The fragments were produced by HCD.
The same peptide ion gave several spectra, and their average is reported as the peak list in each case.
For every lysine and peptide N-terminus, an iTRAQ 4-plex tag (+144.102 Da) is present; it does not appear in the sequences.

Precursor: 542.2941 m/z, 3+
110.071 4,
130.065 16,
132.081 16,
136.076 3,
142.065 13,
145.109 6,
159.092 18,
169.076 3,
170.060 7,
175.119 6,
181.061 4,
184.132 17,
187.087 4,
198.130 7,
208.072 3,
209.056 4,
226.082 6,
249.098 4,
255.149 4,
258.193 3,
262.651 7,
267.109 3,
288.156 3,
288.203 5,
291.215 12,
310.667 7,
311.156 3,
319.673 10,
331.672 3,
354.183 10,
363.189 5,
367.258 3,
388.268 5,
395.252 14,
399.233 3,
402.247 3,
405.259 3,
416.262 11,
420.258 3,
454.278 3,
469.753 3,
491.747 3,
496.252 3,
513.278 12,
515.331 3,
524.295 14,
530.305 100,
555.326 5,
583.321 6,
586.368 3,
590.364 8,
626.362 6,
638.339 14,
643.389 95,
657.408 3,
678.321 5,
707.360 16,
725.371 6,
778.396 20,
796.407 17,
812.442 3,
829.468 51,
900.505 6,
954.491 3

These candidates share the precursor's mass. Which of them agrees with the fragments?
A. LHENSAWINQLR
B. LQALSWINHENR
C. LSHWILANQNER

Choice A (LHENSAWINQLR). b and y ion matches: 18 for A, 3 for B and 2 for C.

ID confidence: 99%
Labelled peaks:
  175.119 y(1)
  288.203 y(2)
  416.262 y(3)
  530.305 y(4)
  643.389 y(5)
  829.468 y(6)
  900.505 y(7)
  258.193 b(1)
  395.252 b(2)
  198.130 b(2)(2+)
  524.295 b(3)
  262.651 b(3)(2+)
  638.339 b(4)
  319.673 b(4)(2+)
  725.371 b(5)
  363.189 b(5)(2+)
  796.407 b(6)
  491.747 b(7)(2+)
  399.233 y(3)-NH3
  513.278 y(4)-NH3
  626.362 y(5)-NH3
  812.442 y(6)-NH3
  310.667 b(4)-H2O(2+)
  311.156 b(4)-NH3(2+)
  707.360 b(5)-H2O
  354.183 b(5)-H2O(2+)
  778.396 b(6)-H2O
  367.258 a(2)
  249.098 int(HE-H2O)
  267.109 int(HE)
  110.071 immonium H
  159.092 immonium W
  145.109 tag ion